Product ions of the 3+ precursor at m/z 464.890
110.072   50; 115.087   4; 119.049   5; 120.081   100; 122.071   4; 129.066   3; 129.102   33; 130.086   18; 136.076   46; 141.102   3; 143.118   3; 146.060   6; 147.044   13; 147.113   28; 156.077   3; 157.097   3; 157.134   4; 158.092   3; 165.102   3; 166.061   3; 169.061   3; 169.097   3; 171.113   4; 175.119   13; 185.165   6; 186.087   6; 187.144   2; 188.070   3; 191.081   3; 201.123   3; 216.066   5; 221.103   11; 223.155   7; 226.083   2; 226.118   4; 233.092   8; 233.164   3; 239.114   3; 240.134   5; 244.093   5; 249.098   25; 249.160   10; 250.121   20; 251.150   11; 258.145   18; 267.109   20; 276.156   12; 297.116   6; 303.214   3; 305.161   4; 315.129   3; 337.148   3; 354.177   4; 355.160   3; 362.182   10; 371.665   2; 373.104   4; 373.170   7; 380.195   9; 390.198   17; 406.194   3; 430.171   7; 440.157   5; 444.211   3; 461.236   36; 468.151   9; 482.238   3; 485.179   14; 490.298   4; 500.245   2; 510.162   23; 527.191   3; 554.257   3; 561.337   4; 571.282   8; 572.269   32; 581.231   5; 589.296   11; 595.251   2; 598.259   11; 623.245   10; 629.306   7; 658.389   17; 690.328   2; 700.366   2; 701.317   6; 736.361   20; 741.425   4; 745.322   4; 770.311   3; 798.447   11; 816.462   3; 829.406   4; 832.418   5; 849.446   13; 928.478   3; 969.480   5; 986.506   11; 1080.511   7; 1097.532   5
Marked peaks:
y1 +K	147.113
y2 +E	276.156
y3 +N	390.198
y4 +A	461.236
y5 +Q	589.296
y6 +F	736.361
y7 +L	849.446
y8 +H	986.506
y1-H2O	129.102
y1-NH3	130.086
y2-H2O	258.145
y3-NH3	373.170
y4-NH3	444.211
y5-H2O	571.282
y5-NH3	572.269
y7-NH3	832.418
y8-NH3	969.480
y9-H2O	1097.532
b4-NH3	527.191
a2	250.121
int. AN-CO	158.092
int. AN	186.087
int. HL-CO	223.155
int. NE-H2O	226.083
int. EH-CO	239.114
int. NE	244.093
int. EH-H2O	249.098
int. HL	251.150
int. EH	267.109
int. ANE	315.129
int. EHL-H2O	362.182
int. EHL	380.195
int. YEH	430.171
imm H	110.072
imm F	120.081
imm Y	136.076
First choice: NYEHLFQANEK
Est. probability: 98%
PTMs: none | Cleavages seen: 8 of 10 | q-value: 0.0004 | Source protein: Mitochondrial import inner membrane translocase subunit Tim16 (LOC118277868, A0A2H1WAB1) | Taxon: Spodoptera frugiperda | Precursor neutral mass: 1391.648 Da | Stretches of unproven order: N1-E3

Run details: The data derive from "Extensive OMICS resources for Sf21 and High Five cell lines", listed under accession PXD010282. Species in the dataset: Spodoptera frugiperda and Trichoplusia ni. Recorded for this sample: strain: Sf21; material: cells; extract: tryptic peptides, high pH reversed-phase prefractionated; method: MaxQuant Andromeda peak list, HCD FTMS. Enzyme: trypsin. Processing: isotope clusters collapsed and converted to charge 1; other peaks left as measured.